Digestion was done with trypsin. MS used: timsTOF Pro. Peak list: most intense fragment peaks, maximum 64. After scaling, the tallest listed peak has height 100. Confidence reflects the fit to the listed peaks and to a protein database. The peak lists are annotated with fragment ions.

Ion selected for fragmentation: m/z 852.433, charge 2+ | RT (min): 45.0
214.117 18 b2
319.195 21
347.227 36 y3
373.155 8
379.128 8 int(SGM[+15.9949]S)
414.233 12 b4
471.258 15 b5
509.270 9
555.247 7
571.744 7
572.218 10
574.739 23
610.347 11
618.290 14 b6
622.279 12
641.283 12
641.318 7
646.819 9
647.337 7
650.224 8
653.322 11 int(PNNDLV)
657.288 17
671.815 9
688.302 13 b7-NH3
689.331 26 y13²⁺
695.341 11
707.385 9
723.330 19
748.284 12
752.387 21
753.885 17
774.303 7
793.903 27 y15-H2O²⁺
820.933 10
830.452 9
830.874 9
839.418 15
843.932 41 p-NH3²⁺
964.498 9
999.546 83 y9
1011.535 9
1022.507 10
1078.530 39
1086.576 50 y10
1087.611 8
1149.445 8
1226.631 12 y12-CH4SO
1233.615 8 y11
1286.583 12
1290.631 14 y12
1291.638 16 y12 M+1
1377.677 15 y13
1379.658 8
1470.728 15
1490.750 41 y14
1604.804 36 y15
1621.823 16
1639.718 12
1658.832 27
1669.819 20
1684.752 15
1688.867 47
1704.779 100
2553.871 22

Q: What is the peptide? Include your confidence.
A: VNLSGM[+15.9949]SPNNDLVVTK, probability 99%

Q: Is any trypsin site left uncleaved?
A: It has none.